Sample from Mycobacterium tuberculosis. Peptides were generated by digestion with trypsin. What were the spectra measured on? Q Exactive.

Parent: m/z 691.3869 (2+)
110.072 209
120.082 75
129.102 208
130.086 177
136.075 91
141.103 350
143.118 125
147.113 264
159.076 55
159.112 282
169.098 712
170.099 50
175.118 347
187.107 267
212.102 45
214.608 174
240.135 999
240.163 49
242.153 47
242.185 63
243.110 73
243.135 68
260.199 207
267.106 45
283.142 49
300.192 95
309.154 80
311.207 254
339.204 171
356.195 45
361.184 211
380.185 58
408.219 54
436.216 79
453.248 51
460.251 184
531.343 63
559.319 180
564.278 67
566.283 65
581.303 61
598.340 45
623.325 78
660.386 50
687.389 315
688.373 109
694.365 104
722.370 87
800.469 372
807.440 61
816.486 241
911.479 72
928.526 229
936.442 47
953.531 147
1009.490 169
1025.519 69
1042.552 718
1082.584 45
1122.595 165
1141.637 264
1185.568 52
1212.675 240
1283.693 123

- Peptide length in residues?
  Its length is 13 residues.

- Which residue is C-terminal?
  Lysine, written K.

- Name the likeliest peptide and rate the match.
  * SVLEHGVETGIIK, near certain

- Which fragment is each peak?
  110.07 = imm. H; 129.10 = y1-H2O; 130.09 = y1-NH3; 147.11 = y1; 159.11 = a2; 169.10 = b2-H2O; 187.11 = b2; 242.19 = y2-H2O; 260.20 = y2; 300.19 = b3; 531.34 = y5; 566.28 = b5; 598.34 = y11(2+); 623.33 = b6; 660.39 = y6; 722.37 = b7; 816.49 = y8; 953.53 = y9; 1009.49 = b10; 1082.58 = y10; 1122.60 = b11
Likely co-fragmented peptide: PAAVNQLQVVGER [z=2] - 175.12 = y1; 240.14 = b3; 339.20 = b4; 361.18 = y3; 453.25 = b5; 460.25 = y4; 559.32 = y5; 581.30 = b6; 928.53 = y8; 1141.64 = y10; 1212.68 = y11